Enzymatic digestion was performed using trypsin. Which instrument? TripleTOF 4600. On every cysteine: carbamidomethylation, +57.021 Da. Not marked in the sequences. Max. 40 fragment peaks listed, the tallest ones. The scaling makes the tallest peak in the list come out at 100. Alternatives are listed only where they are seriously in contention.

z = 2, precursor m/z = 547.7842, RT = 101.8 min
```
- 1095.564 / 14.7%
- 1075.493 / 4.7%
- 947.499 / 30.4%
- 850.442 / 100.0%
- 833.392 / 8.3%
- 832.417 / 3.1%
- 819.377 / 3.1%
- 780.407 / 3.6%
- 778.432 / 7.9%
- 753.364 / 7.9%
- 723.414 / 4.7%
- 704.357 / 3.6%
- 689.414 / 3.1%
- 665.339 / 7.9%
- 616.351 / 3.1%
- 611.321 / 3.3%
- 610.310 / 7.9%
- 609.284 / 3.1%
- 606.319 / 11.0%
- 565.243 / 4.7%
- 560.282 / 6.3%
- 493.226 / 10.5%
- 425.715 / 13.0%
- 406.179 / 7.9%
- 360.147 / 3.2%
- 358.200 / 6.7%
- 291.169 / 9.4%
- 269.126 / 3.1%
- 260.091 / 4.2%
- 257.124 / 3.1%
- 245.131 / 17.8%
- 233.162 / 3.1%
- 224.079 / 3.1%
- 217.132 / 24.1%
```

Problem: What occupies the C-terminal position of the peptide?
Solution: Lysine, written K.

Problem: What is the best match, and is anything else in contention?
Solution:
  FPPFLSDGSK - confident, 99%

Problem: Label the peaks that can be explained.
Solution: {"y3": 291.169, "y5": 493.226, "y6": 606.319, "y7": 753.364, "y8": 850.442, "y8++": 425.715, "y9": 947.499, "b2": 245.131, "y8-H2O": 832.417, "y8-NH3": 833.392, "a2": 217.132, "SDG internal": 260.091}

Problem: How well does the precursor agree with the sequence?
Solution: Calculation gives m/z 547.7795, hence an error of +8.6 ppm.

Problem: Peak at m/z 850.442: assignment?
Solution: The signal at m/z 850.442 is annotated y8: the last 8 residues (PFLSDGSK), charge 1+.